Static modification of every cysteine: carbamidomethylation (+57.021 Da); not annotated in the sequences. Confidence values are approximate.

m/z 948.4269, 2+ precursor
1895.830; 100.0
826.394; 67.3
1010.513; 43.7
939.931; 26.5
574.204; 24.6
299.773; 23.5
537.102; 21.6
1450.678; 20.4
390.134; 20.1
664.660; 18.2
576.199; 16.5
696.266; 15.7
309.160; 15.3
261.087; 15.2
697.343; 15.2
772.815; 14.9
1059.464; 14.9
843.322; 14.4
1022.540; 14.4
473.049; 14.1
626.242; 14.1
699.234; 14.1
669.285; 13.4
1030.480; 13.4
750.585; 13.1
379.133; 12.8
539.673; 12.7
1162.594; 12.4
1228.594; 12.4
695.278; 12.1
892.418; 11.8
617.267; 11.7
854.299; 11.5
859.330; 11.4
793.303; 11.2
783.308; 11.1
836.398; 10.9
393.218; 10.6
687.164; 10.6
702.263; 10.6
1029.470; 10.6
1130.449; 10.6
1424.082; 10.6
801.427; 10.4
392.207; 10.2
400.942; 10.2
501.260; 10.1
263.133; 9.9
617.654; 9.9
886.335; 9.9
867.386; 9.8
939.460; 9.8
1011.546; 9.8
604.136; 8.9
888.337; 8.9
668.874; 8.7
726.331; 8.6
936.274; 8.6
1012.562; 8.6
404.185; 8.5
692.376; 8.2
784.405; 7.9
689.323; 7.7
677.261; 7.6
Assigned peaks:
392.207 y4
697.343 y7 +TFG
826.394 y8 +E
939.460 y9 +I
1010.513 y10 +A
261.087 b2 +ME
390.134 b3 +E
576.199 b5 +GE
886.335 b7 +FY
1895.830 p
Hits:
  MEEGEFYAIETFGSTGK, 99%
Molecular formula: C84H122N18O30S
Calculated mass: 1894.8295 Da
Mass error: +5.1 ppm
Measured neutral mass: 1894.839 Da
Order not fixed by the main ion series: M1-E2, G4-E5, F6-Y7, T11-G13, S14-K17

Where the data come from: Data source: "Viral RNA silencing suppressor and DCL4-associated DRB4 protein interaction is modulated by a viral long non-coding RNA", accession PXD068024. The sample analysed here came from Nicotiana benthamiana. Conditions of this sample: material: leaf; treatment: TurboID-EYFP-p14 (bait); extract: streptavidin enrichment of biotinylated proteins; dose: 200 µM biotin; time: 40 h post-infiltration plus 6 h biotin; method: timsTOF Pro 2, DDA. Digestion was done with trypsin.